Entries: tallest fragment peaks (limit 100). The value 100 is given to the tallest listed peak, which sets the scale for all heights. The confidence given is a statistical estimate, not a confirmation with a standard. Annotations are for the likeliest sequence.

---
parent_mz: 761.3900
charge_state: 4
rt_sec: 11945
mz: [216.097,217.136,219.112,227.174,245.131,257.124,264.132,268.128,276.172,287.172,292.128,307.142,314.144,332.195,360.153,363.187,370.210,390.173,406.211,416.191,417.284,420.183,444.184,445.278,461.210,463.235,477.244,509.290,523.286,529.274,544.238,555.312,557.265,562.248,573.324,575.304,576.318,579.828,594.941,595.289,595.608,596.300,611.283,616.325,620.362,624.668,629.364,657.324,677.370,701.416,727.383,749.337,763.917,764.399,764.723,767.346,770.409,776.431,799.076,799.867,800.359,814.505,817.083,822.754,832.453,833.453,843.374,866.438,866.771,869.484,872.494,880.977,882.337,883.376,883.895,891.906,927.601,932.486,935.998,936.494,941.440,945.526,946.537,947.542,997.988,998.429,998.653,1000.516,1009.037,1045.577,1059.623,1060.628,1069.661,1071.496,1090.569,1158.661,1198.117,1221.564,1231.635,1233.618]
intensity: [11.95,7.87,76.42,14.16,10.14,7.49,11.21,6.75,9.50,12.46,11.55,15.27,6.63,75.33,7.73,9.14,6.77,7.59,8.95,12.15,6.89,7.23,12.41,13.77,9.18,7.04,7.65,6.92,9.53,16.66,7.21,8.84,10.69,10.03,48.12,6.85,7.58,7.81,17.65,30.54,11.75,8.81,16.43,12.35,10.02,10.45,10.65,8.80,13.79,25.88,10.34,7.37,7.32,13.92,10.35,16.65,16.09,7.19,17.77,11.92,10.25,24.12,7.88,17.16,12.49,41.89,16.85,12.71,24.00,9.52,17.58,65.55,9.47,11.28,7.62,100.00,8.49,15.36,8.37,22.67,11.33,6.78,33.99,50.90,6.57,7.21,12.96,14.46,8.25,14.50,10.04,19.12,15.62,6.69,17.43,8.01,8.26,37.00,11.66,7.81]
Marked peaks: b2 219.11, b3 332.20, y3 363.19, a4 417.28, QYQ internal 420.18, b4 445.28, y15^3+ 555.31, y5 573.32, b5 576.32, y6 701.42, y19^3+ 727.38, y14^2+ 763.92, y21^3+ 799.08, y7 814.51, y22^3+ 822.75, y15^2+ 832.45, y23^3+ 866.44, y23^3+ iso1 866.77, y16^2+ 880.98, y17-H2O^2+ 936.00, y17-NH3^2+ 936.49, y18-NH3^2+ 1000.52, y18^2+ 1009.04, y10 1069.66, y19^2+ 1090.57, y21^2+ 1198.12, y22^2+ 1233.62
Top hit: AFLLMASQYQQPHENDVAALLKPISEK with an M+1 precursor, about even; AFLLMASQ(+0.98)YQQPHENDVAALLKPISEK, about even
Organism: Homo sapiens
Measured neutral mass: 3041.531 Da (M+1 peak)

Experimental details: The sample was obtained from Homo sapiens. The sample: material: glioblastoma cell line cells. The fragmentation method was HCD.